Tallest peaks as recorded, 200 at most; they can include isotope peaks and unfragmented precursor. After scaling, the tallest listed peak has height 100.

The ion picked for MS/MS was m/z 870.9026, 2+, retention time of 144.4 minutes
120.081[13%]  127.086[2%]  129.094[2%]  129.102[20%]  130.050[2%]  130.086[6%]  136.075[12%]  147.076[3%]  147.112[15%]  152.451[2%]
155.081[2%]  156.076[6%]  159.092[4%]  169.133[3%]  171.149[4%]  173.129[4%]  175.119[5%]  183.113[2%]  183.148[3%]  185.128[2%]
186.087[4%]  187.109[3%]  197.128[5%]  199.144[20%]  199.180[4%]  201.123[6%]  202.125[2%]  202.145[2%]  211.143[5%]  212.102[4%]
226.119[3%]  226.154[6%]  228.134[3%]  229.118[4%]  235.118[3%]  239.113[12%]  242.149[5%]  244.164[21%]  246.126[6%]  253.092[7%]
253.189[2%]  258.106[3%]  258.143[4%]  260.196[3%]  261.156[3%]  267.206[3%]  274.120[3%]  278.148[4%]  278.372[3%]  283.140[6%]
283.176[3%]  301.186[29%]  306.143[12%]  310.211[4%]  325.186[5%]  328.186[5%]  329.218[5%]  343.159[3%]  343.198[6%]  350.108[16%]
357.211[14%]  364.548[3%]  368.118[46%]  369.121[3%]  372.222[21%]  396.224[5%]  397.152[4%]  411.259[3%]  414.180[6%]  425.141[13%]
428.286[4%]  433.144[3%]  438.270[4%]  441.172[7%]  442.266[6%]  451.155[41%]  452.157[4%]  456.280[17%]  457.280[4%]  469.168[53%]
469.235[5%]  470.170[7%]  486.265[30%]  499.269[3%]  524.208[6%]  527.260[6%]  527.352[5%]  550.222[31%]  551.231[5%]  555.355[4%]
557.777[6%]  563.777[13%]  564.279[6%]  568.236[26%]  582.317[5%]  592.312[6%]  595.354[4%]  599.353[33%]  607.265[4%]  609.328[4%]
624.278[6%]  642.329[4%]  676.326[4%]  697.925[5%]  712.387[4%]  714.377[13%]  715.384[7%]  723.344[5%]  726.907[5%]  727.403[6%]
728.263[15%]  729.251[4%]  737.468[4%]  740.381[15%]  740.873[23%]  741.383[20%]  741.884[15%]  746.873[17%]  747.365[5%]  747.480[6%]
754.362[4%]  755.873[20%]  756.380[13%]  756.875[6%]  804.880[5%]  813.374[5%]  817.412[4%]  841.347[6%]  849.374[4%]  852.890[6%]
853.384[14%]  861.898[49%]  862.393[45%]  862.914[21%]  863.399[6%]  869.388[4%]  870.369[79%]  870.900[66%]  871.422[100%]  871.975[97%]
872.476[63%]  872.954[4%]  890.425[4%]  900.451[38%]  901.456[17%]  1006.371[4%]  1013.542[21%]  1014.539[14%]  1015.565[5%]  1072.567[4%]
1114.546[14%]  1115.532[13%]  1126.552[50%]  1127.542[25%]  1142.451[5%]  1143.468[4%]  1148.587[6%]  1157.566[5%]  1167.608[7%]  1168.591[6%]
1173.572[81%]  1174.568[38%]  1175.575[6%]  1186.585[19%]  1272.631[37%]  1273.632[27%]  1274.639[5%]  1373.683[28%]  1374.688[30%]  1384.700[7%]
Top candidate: DDHTVC[Carbamidomethyl]LWDINAGPK
Certainty: confident
Lower-ranked matches: none found
PTMs: carbamidomethylation on C6; Calculated monoisotopic mass: 1739.7937 Da; Share of listed intensity explained: 51%; Bonds covered: 13 of 14; Taxon: Homo sapiens; Neutral mass: 1739.791 Da; Order not shown by the fragments: none
Peak identities: 147.112 -> y1; 244.164 -> y2; 301.186 -> y3; 372.222 -> y4; 486.265 -> y5; 599.353 -> y6; 714.377 -> y7; 900.451 -> y8; 1013.542 -> y9; 1173.572 -> y10; 1272.631 -> y11; 1373.683 -> y12; 755.873 -> y13^2; 368.118 -> b3; 469.168 -> b4; 568.236 -> b5; 728.263 -> b6; 841.347 -> b7; 1142.451 -> b9; 129.102 -> y1-H2O; 130.086 -> y1-NH3; 226.154 -> y2-H2O; 283.176 -> y3-H2O; 469.235 -> y5-NH3; 582.317 -> y6-NH3; 746.873 -> y13-H2O^2; 804.880 -> y14-NH3^2; 350.108 -> b3-H2O; 451.155 -> b4-H2O; 550.222 -> b5-H2O; 441.172 -> a4; 861.898 -> p-H2O^2; 870.900 -> p^2; 127.086 -> GP-CO internal; 155.081 -> GP internal; 173.129 -> TV-CO internal; 183.113 -> TV-H2O internal; 186.087 -> NA internal; 201.123 -> TV internal; 226.119 -> AGP internal; 228.134 -> IN internal; 229.118 -> DI internal; 239.113 -> HT internal; 246.126 -> C[Carbamidomethyl]L-CO internal; 253.092 -> DH internal; 274.120 -> C[Carbamidomethyl]L internal; 343.159 -> DIN internal; 159.092 -> Imm-W; 369.121 -> b3 iso1; 452.157 -> b4-H2O iso1; 470.170 -> b4 iso1; 715.384 -> y7 iso1; 756.380 -> y13^2 iso1; 756.875 -> y13^2 iso2; 862.393 -> p-H2O^2 iso1; 901.456 -> y8 iso1; 1014.539 -> y9 iso1; 1174.568 -> y10 iso1; 1175.575 -> y10 iso2; 1273.632 -> y11 iso1; 1274.639 -> y11 iso2; 1374.688 -> y12 iso1

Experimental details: The material is from Homo sapiens. Recorded for this sample: strain: K562; treatment: none (nuclear proteome); extract: nuclear extract, FASP digest; method: label-free, UPS2 spike-in. Peptide fragmentation: HCD.